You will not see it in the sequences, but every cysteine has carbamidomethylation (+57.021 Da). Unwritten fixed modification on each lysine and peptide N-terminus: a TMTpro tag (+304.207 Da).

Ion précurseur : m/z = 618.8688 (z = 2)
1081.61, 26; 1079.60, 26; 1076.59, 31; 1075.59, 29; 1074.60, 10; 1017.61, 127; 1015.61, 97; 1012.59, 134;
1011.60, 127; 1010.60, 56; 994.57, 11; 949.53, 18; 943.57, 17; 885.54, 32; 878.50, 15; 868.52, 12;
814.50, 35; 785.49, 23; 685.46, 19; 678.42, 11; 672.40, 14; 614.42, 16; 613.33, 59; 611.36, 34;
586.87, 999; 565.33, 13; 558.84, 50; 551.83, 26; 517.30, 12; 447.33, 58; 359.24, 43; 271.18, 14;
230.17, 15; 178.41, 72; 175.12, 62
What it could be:
- M[Oxidation]ILAEAIR 90%
Monoisotopic mass: 1235.7232 Da
Precursor mass error: -0.2 ppm
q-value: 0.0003
Termini: one end was not made by the enzyme
Order not shown by the fragments: A4-E5
Peak identities:
175.12  y1
271.18  y2-NH3
359.24  y3
565.33  b2
586.87  p-CH4SO(2+)
614.42  b3-CH4SO
672.40  y6
678.42  b3
685.46  b4-CH4SO
785.49  y7
814.50  b5-CH4SO
878.50  b5
885.54  b6-CH4SO
949.53  b6

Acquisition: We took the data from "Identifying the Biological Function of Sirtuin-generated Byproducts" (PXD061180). Biological source: Homo sapiens. The sample: strain: HCT116; material: cell lysate; extract: soluble fraction after 48-58 °C heat gradient; multiplexed treatments: water control, O-acetyl-ADP-ribose, ADP-ribose, nicotinamide, NAD, AMP (1 mM each). The digestion used trypsin. Instrument and fragmentation method: Orbitrap Fusion Lumos, HCD.